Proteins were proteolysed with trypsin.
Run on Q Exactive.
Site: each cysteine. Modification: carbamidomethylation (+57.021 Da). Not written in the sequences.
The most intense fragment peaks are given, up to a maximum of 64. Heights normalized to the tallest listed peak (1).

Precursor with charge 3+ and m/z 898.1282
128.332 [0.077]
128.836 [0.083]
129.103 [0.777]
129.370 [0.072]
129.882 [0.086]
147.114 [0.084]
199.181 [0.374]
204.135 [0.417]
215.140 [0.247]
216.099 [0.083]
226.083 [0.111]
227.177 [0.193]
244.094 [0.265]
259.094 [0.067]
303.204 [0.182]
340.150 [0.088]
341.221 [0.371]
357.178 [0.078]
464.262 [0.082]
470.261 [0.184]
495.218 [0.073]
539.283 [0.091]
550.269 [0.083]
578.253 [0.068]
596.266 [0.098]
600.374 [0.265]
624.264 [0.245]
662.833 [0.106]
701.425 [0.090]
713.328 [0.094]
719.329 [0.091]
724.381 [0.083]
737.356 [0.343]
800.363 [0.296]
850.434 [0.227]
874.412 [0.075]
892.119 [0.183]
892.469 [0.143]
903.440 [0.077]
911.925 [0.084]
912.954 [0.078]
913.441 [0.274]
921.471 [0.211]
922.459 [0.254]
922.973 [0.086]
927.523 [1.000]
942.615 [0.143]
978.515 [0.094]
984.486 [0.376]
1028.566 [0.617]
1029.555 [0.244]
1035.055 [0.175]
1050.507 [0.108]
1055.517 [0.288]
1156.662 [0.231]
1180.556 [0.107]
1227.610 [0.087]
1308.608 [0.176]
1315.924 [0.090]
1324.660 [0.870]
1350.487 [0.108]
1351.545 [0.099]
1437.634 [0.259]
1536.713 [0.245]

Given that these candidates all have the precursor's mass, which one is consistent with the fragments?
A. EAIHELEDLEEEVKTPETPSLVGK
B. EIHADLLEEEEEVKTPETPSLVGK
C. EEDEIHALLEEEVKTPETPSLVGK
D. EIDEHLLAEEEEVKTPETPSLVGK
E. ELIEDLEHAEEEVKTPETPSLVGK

Answer: D
Matching the b and y ions to the spectrum gives 14 for A, 15 for B, 15 for C, 20 for D and 14 for E.

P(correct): 0.99
Assigned peaks: y1 = 147.114; y2 = 204.135; y3 = 303.204; y6 = 600.374; y7 = 701.425; y9 = 927.523; y9++ = 464.262; y10 = 1028.566; y11 = 1156.662; y18++ = 978.515; y19++ = 1035.055; b5 = 624.264; b6 = 737.356; b7 = 850.434; b8 = 921.471; b9 = 1050.507; b11 = 1308.608; b12 = 1437.634; b12++ = 719.329; b13 = 1536.713; y1-H2O = 129.103; b3-H2O = 340.150; a2 = 215.140; a5 = 596.266; precursor-H2O+++ = 892.119; int LL-CO = 199.181; int LL = 227.177; int EE = 259.094; int IDEH = 495.218